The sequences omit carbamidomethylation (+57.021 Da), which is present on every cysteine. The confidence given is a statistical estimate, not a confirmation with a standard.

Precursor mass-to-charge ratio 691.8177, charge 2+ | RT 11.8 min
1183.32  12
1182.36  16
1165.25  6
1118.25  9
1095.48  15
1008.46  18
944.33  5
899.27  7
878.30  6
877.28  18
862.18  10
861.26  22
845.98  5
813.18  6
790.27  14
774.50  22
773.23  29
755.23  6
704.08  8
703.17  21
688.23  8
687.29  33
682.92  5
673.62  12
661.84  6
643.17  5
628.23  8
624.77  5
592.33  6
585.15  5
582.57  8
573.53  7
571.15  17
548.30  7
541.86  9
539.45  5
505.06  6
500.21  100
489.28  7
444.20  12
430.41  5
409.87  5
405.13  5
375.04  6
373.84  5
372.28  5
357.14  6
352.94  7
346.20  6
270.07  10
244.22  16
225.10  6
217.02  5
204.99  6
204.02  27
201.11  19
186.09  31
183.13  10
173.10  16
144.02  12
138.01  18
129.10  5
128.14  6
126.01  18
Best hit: VTSSMSSPSM[Oxidation]QPK (confidence 0.75); or VTSSM[Oxidation]SSPSMQPK (confidence 0.20)
Positional isomers that this scan does not fully resolve.
Species: Homo sapiens
Marked peaks for the leading candidate: 773.23 = y7-NH3; 703.17 = y6; 201.11 = b2; 1008.46 = y9; 877.28 = y8; 244.22 = y2; 173.10 = a2; 1182.36 = y11; 1095.48 = y10; 790.27 = y7; 1183.32 = y11 iso1; 183.13 = b2-H2O; 270.07 = b3-H2O; 704.08 = y6 iso1; 548.30 = y10++; 357.14 = b4-H2O; 375.04 = b4; 878.30 = y8 iso1; 682.92 = p-H2O++; 372.28 = y3

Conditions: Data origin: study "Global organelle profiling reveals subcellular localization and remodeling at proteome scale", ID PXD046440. Species in the dataset: Homo sapiens and Human coronavirus OC43. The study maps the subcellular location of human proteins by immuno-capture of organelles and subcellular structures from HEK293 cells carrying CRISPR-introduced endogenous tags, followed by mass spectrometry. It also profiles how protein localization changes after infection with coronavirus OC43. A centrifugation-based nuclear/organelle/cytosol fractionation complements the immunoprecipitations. Proteins were proteolysed with trypsin. Fragmentation: HCD; instrument: Orbitrap Fusion Lumos. MS2 resolution: low (0.5 m/z tolerance).